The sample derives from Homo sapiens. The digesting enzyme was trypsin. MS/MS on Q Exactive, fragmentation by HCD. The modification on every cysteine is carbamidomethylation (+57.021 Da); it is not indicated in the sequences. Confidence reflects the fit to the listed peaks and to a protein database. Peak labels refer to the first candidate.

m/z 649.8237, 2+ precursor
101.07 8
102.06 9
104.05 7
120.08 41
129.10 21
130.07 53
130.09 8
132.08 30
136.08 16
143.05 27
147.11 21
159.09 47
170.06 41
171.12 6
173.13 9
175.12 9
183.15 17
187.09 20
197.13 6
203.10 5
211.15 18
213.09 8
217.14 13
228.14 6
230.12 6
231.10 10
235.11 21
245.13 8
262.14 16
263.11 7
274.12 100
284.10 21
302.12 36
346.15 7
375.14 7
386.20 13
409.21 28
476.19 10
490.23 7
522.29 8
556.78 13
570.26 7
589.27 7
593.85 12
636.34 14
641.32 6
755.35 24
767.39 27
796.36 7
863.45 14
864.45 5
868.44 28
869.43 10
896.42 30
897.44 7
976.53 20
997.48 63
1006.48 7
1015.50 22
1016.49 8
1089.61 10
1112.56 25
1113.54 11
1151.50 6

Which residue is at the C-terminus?
K = lysine.

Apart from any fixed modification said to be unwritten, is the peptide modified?
No modification to report.

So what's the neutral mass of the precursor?
1297.633 Da, obtained as 2 × (m/z − 1.00728).

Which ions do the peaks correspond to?
- 101.07: imm(Q)
- 102.06: imm(E)
- 104.05: imm(M)
- 120.08: imm(F)
- 129.10: y1-H2O
- 130.09: y1-NH3
- 136.08: imm(Y)
- 147.11: y1
- 159.09: imm(W)
- 556.78: y9^2
- 570.26: y4
- 641.32: precursor-NH3^2
- 755.35: y6
- 868.44: y7
- 997.48: y8-H2O
- 1015.50: y8
- 1112.56: y9

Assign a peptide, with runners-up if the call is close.
WPFLGQYMEK
Match confidence: firm